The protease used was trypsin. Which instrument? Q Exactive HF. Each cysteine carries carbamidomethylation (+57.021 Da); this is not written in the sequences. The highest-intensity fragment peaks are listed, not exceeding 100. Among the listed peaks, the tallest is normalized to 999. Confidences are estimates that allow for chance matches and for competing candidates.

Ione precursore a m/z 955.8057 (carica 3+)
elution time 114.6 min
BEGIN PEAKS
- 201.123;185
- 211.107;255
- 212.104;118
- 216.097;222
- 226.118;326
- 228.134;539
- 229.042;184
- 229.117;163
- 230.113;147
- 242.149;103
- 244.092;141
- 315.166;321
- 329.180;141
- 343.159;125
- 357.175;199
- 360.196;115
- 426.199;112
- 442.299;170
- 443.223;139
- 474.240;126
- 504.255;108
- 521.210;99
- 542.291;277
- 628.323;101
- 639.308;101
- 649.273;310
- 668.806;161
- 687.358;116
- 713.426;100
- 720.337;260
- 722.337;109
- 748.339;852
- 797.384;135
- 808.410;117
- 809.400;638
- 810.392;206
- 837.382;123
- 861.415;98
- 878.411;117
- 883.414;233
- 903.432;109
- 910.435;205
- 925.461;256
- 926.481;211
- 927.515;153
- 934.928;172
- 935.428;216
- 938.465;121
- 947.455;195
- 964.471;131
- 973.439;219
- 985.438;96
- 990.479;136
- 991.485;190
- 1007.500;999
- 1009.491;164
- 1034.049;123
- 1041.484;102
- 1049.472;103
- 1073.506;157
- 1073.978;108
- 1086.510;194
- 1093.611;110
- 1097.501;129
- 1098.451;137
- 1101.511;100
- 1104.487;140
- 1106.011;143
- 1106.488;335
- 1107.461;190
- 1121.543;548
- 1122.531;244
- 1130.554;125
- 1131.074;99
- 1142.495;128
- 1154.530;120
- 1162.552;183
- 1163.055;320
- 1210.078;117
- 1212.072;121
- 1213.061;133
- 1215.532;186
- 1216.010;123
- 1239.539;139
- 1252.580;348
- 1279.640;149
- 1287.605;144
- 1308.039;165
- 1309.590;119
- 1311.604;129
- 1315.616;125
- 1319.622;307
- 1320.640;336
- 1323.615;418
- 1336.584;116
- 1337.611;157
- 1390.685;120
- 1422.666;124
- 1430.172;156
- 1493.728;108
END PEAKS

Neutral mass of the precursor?
2864.395 Da, where the mass equals 3 times (m/z − 1.00728).

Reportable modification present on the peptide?
Yes. On the peptide: oxidation on M11.

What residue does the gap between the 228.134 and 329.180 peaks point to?
Subtraction gives 101.046, which matches the residue mass of threonine (T) (101.048).

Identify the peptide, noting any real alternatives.
VQTNVLNDIIM(+15.99)DAVAMNPTPTHNGQR
Confidence: firm
Lower-ranked matches: none close

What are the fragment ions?
1007.500 [y9] | 809.400 [y7] | 1121.543 [y10] | 228.134 [b2] | 1323.615 [y12] | 1252.580 [y11] | 315.166 [int(TNV)] | 1163.055 [y21 2+ isotope] | 1319.622 [y24 2+] | 542.291 [b5] | 211.107 [b2-NH3] | 935.428 [y17 2+ isotope] | 910.435 [y8] | 357.175 [int(DAVA)] | 991.485 [y18 2+] | 1162.552 [y21 2+] | 934.928 [y17 2+] | 1337.611 [b25-NH3 2+] | 1106.011 [y20 2+] | 329.180 [b3] | 443.223 [b4] | 990.479 [y9-NH3] | 1097.501 [y20-NH3 2+] | 474.240 [y4] | 343.159 [int(LND)] | 1130.554 [y21-CH4SO 2+] | 1422.666 [y13] | 1212.072 [y22 2+] | 878.411 [y16 2+] | 360.196 [y3] | 426.199 [b4-NH3] | 1493.728 [y14] | 504.255 [y9 2+] | 242.149 [int(AVA)]